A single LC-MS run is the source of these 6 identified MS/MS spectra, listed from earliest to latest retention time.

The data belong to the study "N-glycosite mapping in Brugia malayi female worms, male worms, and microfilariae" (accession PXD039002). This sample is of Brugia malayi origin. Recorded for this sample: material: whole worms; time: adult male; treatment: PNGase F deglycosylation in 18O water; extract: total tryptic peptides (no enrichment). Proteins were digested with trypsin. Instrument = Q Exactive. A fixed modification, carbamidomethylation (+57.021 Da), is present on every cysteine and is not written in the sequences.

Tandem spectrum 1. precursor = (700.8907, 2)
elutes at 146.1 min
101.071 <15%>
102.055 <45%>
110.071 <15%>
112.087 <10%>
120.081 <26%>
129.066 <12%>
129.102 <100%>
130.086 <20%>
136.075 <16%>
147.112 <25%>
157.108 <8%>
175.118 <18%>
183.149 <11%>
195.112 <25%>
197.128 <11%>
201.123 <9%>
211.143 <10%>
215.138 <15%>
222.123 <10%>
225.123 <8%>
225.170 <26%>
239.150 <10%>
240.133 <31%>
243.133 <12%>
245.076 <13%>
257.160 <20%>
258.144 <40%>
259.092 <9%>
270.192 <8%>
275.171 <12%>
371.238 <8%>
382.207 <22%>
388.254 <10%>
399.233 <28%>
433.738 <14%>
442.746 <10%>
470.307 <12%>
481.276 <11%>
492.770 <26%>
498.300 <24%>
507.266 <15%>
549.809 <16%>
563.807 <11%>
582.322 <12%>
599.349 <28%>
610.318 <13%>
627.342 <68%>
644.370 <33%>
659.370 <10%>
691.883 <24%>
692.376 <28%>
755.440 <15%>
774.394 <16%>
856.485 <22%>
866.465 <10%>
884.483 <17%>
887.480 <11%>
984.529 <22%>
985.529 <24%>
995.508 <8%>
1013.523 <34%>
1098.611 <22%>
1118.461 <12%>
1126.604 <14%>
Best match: RLEVEKEELQK
Conf.: 99%
Modified residues: none; Molecular formula: C60H105N17O21; Precursor error: -0.2 ppm; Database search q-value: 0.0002; Residues the ladder does not order: R1-L2
Assigned peaks:
101.071 <15%> <Q immonium>
102.055 <45%> <E immonium>
110.071 <15%> <unknown>
112.087 <10%> <R-NH3 immonium>
120.081 <26%> <unknown>
129.066 <12%> <unknown>
129.102 <100%> <y1-H2O>
130.086 <20%> <y1-NH3>
136.075 <16%> <unknown>
147.112 <25%> <y1>
157.108 <8%> <unknown>
175.118 <18%> <unknown>
183.149 <11%> <unknown>
195.112 <25%> <unknown>
197.128 <11%> <unknown>
201.123 <9%> <unknown>
211.143 <10%> <unknown>
215.138 <15%> <int(LE-CO)>
222.123 <10%> <unknown>
225.123 <8%> <int(LE-H2O)>
225.170 <26%> <unknown>
239.150 <10%> <unknown>
240.133 <31%> <unknown>
243.133 <12%> <int(LE)>
245.076 <13%> <unknown>
257.160 <20%> <y2-H2O>
258.144 <40%> <y2-NH3>
259.092 <9%> <int(EE)>
270.192 <8%> <b2>
275.171 <12%> <y2>
371.238 <8%> <a3>
382.207 <22%> <b3-NH3>
388.254 <10%> <y3>
399.233 <28%> <b3>
433.738 <14%> <b7-H2O 2+>
442.746 <10%> <b7 2+>
470.307 <12%> <a4>
481.276 <11%> <b4-NH3>
492.770 <26%> <y8-H2O 2+>
498.300 <24%> <b4>
507.266 <15%> <b8 2+>
549.809 <16%> <unknown>
563.807 <11%> <b9 2+>
582.322 <12%> <unknown>
599.349 <28%> <a5>
610.318 <13%> <b5-NH3>
627.342 <68%> <b5>
644.370 <33%> <unknown>
659.370 <10%> <unknown>
691.883 <24%> <prec-H2O 2+>
692.376 <28%> <prec-NH3 2+>
755.440 <15%> <b6>
774.394 <16%> <unknown>
856.485 <22%> <a7>
866.465 <10%> <b7-H2O>
884.483 <17%> <b7>
887.480 <11%> <unknown>
984.529 <22%> <y8-H2O>
985.529 <24%> <a8>
995.508 <8%> <b8-H2O>
1013.523 <34%> <b8>
1098.611 <22%> <a9>
1118.461 <12%> <unknown>
1126.604 <14%> <b9>

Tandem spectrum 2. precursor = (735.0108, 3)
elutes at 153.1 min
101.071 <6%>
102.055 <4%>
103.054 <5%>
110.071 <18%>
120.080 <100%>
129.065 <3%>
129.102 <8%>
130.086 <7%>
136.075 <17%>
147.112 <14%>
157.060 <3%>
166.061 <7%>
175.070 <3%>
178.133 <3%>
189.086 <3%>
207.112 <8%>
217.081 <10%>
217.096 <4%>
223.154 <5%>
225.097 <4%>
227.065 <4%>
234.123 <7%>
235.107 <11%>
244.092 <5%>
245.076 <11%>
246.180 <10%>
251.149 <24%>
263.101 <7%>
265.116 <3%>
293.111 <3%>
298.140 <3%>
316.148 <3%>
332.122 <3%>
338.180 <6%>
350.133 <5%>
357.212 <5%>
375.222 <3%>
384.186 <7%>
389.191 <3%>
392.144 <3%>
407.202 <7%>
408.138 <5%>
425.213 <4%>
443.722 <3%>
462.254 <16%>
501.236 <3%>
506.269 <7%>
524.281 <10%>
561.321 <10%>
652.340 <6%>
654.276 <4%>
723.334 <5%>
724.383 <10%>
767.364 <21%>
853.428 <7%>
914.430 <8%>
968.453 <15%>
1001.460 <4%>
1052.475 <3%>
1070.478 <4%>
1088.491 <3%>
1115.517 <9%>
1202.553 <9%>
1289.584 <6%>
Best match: LHSSVQDFSSFDEYVSEVK
Conf.: 99%
Modified residues: none; Molecular formula: C98H143N23O35; Precursor error: -0.5 ppm; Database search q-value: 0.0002; Residues the ladder does not order: L1-H2
Assigned peaks:
101.071 <6%> <Q immonium>
102.055 <4%> <E immonium>
103.054 <5%> <unknown>
110.071 <18%> <H immonium>
120.080 <100%> <F immonium>
129.065 <3%> <unknown>
129.102 <8%> <y1-H2O>
130.086 <7%> <y1-NH3>
136.075 <17%> <Y immonium>
147.112 <14%> <y1>
157.060 <3%> <int(SS-H2O)>
166.061 <7%> <unknown>
175.070 <3%> <int(SS)>
178.133 <3%> <unknown>
189.086 <3%> <int(SE-CO)>
207.112 <8%> <int(FS-CO)>
217.081 <10%> <int(SE)>
217.096 <4%> <int(FS-H2O)>
223.154 <5%> <a2>
225.097 <4%> <int(HS)>
227.065 <4%> <int(DE-H2O)>
234.123 <7%> <unknown>
235.107 <11%> <int(FS)>
244.092 <5%> <int(QD)>
245.076 <11%> <int(DE)>
246.180 <10%> <y2>
251.149 <24%> <b2>
263.101 <7%> <int(DF)>
265.116 <3%> <int(EY-CO)>
293.111 <3%> <int(EY)>
298.140 <3%> <int(VSE-H2O)>
316.148 <3%> <int(VSE)>
332.122 <3%> <int(DFS-H2O)>
338.180 <6%> <b3>
350.133 <5%> <int(DFS)>
357.212 <5%> <y3-H2O>
375.222 <3%> <y3>
384.186 <7%> <b7 2+>
389.191 <3%> <unknown>
392.144 <3%> <int(FDE)>
407.202 <7%> <b4-H2O>
408.138 <5%> <int(DEY)>
425.213 <4%> <b4>
443.722 <3%> <unknown>
462.254 <16%> <y4>
501.236 <3%> <b9 2+>
506.269 <7%> <b5-H2O>
524.281 <10%> <b5>
561.321 <10%> <y5>
652.340 <6%> <b6>
654.276 <4%> <unknown>
723.334 <5%> <unknown>
724.383 <10%> <y6>
767.364 <21%> <b7>
853.428 <7%> <y7>
914.430 <8%> <b8>
968.453 <15%> <y8>
1001.460 <4%> <b9>
1052.475 <3%> <unknown>
1070.478 <4%> <b10-H2O>
1088.491 <3%> <b10>
1115.517 <9%> <y9>
1202.553 <9%> <y10>
1289.584 <6%> <y11>

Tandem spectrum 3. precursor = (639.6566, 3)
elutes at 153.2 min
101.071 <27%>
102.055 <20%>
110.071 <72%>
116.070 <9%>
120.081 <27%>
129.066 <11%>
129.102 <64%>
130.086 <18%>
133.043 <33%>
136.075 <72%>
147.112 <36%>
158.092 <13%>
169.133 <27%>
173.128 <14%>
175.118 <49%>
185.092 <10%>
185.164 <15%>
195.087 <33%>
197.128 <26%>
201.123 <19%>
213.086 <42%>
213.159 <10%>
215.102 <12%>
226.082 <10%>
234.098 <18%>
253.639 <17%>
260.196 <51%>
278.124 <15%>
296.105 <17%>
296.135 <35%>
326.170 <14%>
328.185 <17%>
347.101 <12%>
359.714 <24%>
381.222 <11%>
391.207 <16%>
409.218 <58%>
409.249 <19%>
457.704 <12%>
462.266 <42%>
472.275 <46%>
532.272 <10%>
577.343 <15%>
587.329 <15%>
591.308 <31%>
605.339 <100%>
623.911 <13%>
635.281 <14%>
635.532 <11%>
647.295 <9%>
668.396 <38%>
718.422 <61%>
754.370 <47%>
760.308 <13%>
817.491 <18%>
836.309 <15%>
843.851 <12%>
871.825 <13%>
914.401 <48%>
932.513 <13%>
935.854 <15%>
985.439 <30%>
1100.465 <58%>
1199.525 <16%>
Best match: HGTLPVLVDACYESSIR
Conf.: 99%
Modified residues: only the fixed ones; Molecular formula: C83H133N23O27S; Precursor error: +0.9 ppm; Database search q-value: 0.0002; Residues the ladder does not order: H1-G2, S14-I16
Assigned peaks:
101.071 <27%> <unknown>
102.055 <20%> <E immonium>
110.071 <72%> <H immonium>
116.070 <9%> <unknown>
120.081 <27%> <unknown>
129.066 <11%> <unknown>
129.102 <64%> <unknown>
130.086 <18%> <unknown>
133.043 <33%> <C(cam) immonium>
136.075 <72%> <Y immonium>
147.112 <36%> <unknown>
158.092 <13%> <y1-NH3>
169.133 <27%> <int(PV-CO)>
173.128 <14%> <int(SI-CO)>
175.118 <49%> <y1>
185.092 <10%> <unknown>
185.164 <15%> <int(VL-CO)>
195.087 <33%> <b2>
197.128 <26%> <int(PV)>
201.123 <19%> <int(SI)>
213.086 <42%> <unknown>
213.159 <10%> <int(VL)>
215.102 <12%> <int(VD)>
226.082 <10%> <unknown>
234.098 <18%> <unknown>
253.639 <17%> <b5 2+>
260.196 <51%> <unknown>
278.124 <15%> <b3-H2O>
296.105 <17%> <unknown>
296.135 <35%> <b3>
326.170 <14%> <unknown>
328.185 <17%> <int(LVD)>
347.101 <12%> <int(DAC)>
359.714 <24%> <b7 2+>
381.222 <11%> <a4>
391.207 <16%> <b4-H2O>
409.218 <58%> <b4>
409.249 <19%> <b8 2+>
457.704 <12%> <y7 2+>
462.266 <42%> <y4>
472.275 <46%> <unknown>
532.272 <10%> <unknown>
577.343 <15%> <a6>
587.329 <15%> <b6-H2O>
591.308 <31%> <y5>
605.339 <100%> <b6>
623.911 <13%> <unknown>
635.281 <14%> <unknown>
635.532 <11%> <unknown>
647.295 <9%> <unknown>
668.396 <38%> <unknown>
718.422 <61%> <b7>
754.370 <47%> <y6>
760.308 <13%> <unknown>
817.491 <18%> <b8>
836.309 <15%> <unknown>
843.851 <12%> <unknown>
871.825 <13%> <unknown>
914.401 <48%> <y7>
932.513 <13%> <b9>
935.854 <15%> <unknown>
985.439 <30%> <y8>
1100.465 <58%> <y9>
1199.525 <16%> <y10>

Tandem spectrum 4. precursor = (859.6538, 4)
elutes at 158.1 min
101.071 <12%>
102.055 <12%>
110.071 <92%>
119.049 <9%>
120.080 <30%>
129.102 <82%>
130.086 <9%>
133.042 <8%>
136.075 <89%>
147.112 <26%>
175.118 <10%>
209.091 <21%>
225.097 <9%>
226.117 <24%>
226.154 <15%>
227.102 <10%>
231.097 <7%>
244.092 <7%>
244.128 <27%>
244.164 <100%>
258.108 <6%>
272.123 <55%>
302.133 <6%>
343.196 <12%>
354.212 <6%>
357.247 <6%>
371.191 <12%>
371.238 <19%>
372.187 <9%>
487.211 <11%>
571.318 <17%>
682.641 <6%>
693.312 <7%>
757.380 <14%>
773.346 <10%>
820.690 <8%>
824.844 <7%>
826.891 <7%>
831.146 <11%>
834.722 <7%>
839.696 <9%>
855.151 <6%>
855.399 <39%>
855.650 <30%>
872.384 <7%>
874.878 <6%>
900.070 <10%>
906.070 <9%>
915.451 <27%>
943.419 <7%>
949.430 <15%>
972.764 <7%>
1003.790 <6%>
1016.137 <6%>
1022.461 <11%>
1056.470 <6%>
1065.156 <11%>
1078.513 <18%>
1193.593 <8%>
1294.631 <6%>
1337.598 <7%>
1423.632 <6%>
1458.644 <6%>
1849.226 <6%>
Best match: DKQDYLQDHFENDVIGSHTSEGVTEAYIPK
Conf.: 90%
Modified residues: none; Molecular formula: C150H223N39O54; Precursor error: -1.2 ppm; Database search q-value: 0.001; Residues the ladder does not order: D1-K2, Y5-D13, V14-T19, S20-V23, E25-A26
Assigned peaks:
101.071 <12%> <Q immonium>
102.055 <12%> <E immonium>
110.071 <92%> <H immonium>
119.049 <9%> <unknown>
120.080 <30%> <F immonium>
129.102 <82%> <y1-H2O>
130.086 <9%> <y1-NH3>
133.042 <8%> <unknown>
136.075 <89%> <Y immonium>
147.112 <26%> <y1>
175.118 <10%> <unknown>
209.091 <21%> <unknown>
225.097 <9%> <int(SH)>
226.117 <24%> <b2-H2O>
226.154 <15%> <y2-H2O>
227.102 <10%> <b2-NH3>
231.097 <7%> <int(TE)>
244.092 <7%> <int(QD)>
244.128 <27%> <b2>
244.164 <100%> <y2>
258.108 <6%> <unknown>
272.123 <55%> <unknown>
302.133 <6%> <int(TEA)>
343.196 <12%> <unknown>
354.212 <6%> <unknown>
357.247 <6%> <y3>
371.191 <12%> <unknown>
371.238 <19%> <unknown>
372.187 <9%> <b3>
487.211 <11%> <b4>
571.318 <17%> <unknown>
682.641 <6%> <unknown>
693.312 <7%> <unknown>
757.380 <14%> <unknown>
773.346 <10%> <unknown>
820.690 <8%> <unknown>
824.844 <7%> <b13 2+>
826.891 <7%> <unknown>
831.146 <11%> <unknown>
834.722 <7%> <unknown>
839.696 <9%> <unknown>
855.151 <6%> <prec-H2O 4+>
855.399 <39%> <prec-NH3 4+>
855.650 <30%> <prec-NH3 4+ 13C>
872.384 <7%> <b23 3+>
874.878 <6%> <unknown>
900.070 <10%> <unknown>
906.070 <9%> <b24 3+>
915.451 <27%> <unknown>
943.419 <7%> <unknown>
949.430 <15%> <unknown>
972.764 <7%> <b26 3+>
1003.790 <6%> <unknown>
1016.137 <6%> <unknown>
1022.461 <11%> <unknown>
1056.470 <6%> <unknown>
1065.156 <11%> <unknown>
1078.513 <18%> <unknown>
1193.593 <8%> <y11>
1294.631 <6%> <unknown>
1337.598 <7%> <unknown>
1423.632 <6%> <unknown>
1458.644 <6%> <b26 2+>
1849.226 <6%> <unknown>

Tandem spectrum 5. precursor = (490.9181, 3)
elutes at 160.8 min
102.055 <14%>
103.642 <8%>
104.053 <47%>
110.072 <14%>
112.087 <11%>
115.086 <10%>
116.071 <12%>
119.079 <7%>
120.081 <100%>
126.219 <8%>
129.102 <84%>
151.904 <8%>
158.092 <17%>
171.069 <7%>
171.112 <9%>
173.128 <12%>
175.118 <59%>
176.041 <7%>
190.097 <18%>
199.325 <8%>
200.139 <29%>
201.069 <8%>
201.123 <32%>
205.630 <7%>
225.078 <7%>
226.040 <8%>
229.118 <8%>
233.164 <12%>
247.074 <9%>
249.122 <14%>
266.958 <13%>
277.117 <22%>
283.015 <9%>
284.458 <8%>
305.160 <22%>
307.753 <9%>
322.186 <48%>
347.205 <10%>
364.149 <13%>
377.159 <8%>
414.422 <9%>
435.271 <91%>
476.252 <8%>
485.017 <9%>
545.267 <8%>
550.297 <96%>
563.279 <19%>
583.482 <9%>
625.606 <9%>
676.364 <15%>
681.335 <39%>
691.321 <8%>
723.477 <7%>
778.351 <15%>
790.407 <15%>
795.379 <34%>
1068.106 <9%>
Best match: AKFESLNMDLFR
Conf.: 98%
Modified residues: none; Molecular formula: C66H103N17O19S; Precursor error: -0.8 ppm; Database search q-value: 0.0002; Residues the ladder does not order: A1-K2
Assigned peaks:
102.055 <14%> <E immonium>
103.642 <8%> <unknown>
104.053 <47%> <M immonium>
110.072 <14%> <unknown>
112.087 <11%> <R-NH3 immonium>
115.086 <10%> <unknown>
116.071 <12%> <unknown>
119.079 <7%> <unknown>
120.081 <100%> <F immonium>
126.219 <8%> <unknown>
129.102 <84%> <unknown>
151.904 <8%> <unknown>
158.092 <17%> <y1-NH3>
171.069 <7%> <unknown>
171.112 <9%> <unknown>
173.128 <12%> <int(SL-CO)>
175.118 <59%> <y1>
176.041 <7%> <unknown>
190.097 <18%> <unknown>
199.325 <8%> <unknown>
200.139 <29%> <b2>
201.069 <8%> <unknown>
201.123 <32%> <int(SL)>
205.630 <7%> <unknown>
225.078 <7%> <unknown>
226.040 <8%> <unknown>
229.118 <8%> <int(DL)>
233.164 <12%> <unknown>
247.074 <9%> <int(MD)>
249.122 <14%> <int(FE-CO)>
266.958 <13%> <unknown>
277.117 <22%> <int(FE)>
283.015 <9%> <unknown>
284.458 <8%> <unknown>
305.160 <22%> <y2-NH3>
307.753 <9%> <unknown>
322.186 <48%> <y2>
347.205 <10%> <b3>
364.149 <13%> <int(FES)>
377.159 <8%> <unknown>
414.422 <9%> <unknown>
435.271 <91%> <y3>
476.252 <8%> <b4>
485.017 <9%> <unknown>
545.267 <8%> <b5-H2O>
550.297 <96%> <y4>
563.279 <19%> <b5>
583.482 <9%> <unknown>
625.606 <9%> <unknown>
676.364 <15%> <b6>
681.335 <39%> <y5>
691.321 <8%> <unknown>
723.477 <7%> <unknown>
778.351 <15%> <y6-NH3>
790.407 <15%> <b7>
795.379 <34%> <y6>
1068.106 <9%> <unknown>

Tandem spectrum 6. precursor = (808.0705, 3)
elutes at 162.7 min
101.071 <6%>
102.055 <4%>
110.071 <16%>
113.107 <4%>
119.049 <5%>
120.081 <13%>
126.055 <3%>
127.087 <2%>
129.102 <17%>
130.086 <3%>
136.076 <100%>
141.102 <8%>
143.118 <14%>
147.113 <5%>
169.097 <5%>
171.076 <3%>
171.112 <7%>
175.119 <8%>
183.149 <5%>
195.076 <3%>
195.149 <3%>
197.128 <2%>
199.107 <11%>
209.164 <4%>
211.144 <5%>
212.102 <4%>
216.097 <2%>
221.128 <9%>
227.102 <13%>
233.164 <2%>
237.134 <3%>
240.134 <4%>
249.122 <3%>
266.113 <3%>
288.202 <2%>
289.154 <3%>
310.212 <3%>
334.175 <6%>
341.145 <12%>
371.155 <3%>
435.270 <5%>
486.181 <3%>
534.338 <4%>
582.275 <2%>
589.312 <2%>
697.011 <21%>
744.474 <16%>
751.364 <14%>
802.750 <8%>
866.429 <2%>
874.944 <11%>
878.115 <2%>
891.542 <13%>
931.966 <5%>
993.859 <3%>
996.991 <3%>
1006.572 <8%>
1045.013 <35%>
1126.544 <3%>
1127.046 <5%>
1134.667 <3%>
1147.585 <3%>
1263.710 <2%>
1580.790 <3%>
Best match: GLYPENPASDDEKDFPIVFIR
Conf.: 99%
Modified residues: none; Molecular formula: C111H164N26O35; Precursor error: +1.8 ppm; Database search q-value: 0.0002; Residues the ladder does not order: G1-L2, P4-E5, P7-A8, S9-D11, P16-I17
Assigned peaks:
101.071 <6%> <unknown>
102.055 <4%> <E immonium>
110.071 <16%> <unknown>
113.107 <4%> <unknown>
119.049 <5%> <unknown>
120.081 <13%> <F immonium>
126.055 <3%> <unknown>
127.087 <2%> <unknown>
129.102 <17%> <unknown>
130.086 <3%> <unknown>
136.076 <100%> <Y immonium>
141.102 <8%> <int(PA-CO)>
143.118 <14%> <a2>
147.113 <5%> <unknown>
169.097 <5%> <int(PA)>
171.076 <3%> <unknown>
171.112 <7%> <b2>
175.119 <8%> <y1>
183.149 <5%> <int(PI-CO)>
195.076 <3%> <unknown>
195.149 <3%> <unknown>
197.128 <2%> <unknown>
199.107 <11%> <int(PE-CO)>
209.164 <4%> <unknown>
211.144 <5%> <int(PI)>
212.102 <4%> <int(NP)>
216.097 <2%> <unknown>
221.128 <9%> <unknown>
227.102 <13%> <int(PE)>
233.164 <2%> <unknown>
237.134 <3%> <unknown>
240.134 <4%> <unknown>
249.122 <3%> <unknown>
266.113 <3%> <unknown>
288.202 <2%> <y2>
289.154 <3%> <unknown>
310.212 <3%> <int(PIV)>
334.175 <6%> <b3>
341.145 <12%> <int(PEN)>
371.155 <3%> <int(PASD)>
435.270 <5%> <y3>
486.181 <3%> <int(PASDD)>
534.338 <4%> <y4>
582.275 <2%> <unknown>
589.312 <2%> <unknown>
697.011 <21%> <y18 3+>
744.474 <16%> <y6>
751.364 <14%> <y19 3+>
802.750 <8%> <unknown>
866.429 <2%> <y15-NH3 2+>
874.944 <11%> <y15 2+>
878.115 <2%> <unknown>
891.542 <13%> <y7>
931.966 <5%> <y16 2+>
993.859 <3%> <unknown>
996.991 <3%> <unknown>
1006.572 <8%> <y8>
1045.013 <35%> <y18 2+>
1126.544 <3%> <y19 2+>
1127.046 <5%> <y19 2+ 13C>
1134.667 <3%> <y9>
1147.585 <3%> <unknown>
1263.710 <2%> <y10>
1580.790 <3%> <y13>